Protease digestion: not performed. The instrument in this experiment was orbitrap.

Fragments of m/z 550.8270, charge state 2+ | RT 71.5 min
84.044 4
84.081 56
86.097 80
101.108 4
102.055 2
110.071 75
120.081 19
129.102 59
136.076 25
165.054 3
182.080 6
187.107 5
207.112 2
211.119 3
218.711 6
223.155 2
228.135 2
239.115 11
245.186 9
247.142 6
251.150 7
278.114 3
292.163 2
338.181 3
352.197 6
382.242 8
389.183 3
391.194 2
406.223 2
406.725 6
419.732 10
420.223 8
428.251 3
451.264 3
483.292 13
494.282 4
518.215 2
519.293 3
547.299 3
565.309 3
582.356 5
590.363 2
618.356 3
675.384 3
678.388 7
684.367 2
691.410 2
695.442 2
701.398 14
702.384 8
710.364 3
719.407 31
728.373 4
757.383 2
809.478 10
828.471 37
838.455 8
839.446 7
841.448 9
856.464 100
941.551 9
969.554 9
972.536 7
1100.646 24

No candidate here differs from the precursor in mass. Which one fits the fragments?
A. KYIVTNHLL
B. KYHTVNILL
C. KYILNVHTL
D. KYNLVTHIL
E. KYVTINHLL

D, sequence KYNLVTHIL. Matching the b and y ions to the spectrum gives 8 for A, 6 for B, 4 for C, 13 for D and 8 for E.

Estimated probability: 0.99
Assignments:
  245.186 y_2
  382.242 y_3
  483.292 y_4
  582.356 y_5
  695.442 y_6
  809.478 y_7
  972.536 y_8
  292.163 b_2
  519.293 b_4
  618.356 b_5
  719.407 b_6
  856.464 b_7
  969.554 b_8
  389.183 b_3-NH3
  701.398 b_6-H2O
  702.384 b_6-NH3
  838.455 b_7-H2O
  839.446 b_7-NH3
  419.732 b_7-H2O++
  420.223 b_7-NH3++
  101.108 a_1
  590.363 a_5
  691.410 a_6
  828.471 a_7
  941.551 a_8
  1100.646 prec
  211.119 TH-CO internal
  223.155 HI-CO internal
  228.135 NL internal
  239.115 TH internal
  251.150 HI internal
  278.114 YN internal
  338.181 VTH internal
  352.197 THI internal
  391.194 YNL internal
  428.251 NLVT internal
  451.264 LVTH internal
  84.081 imm K-NH3
  86.097 imm L/I
  110.071 imm H
  136.076 imm Y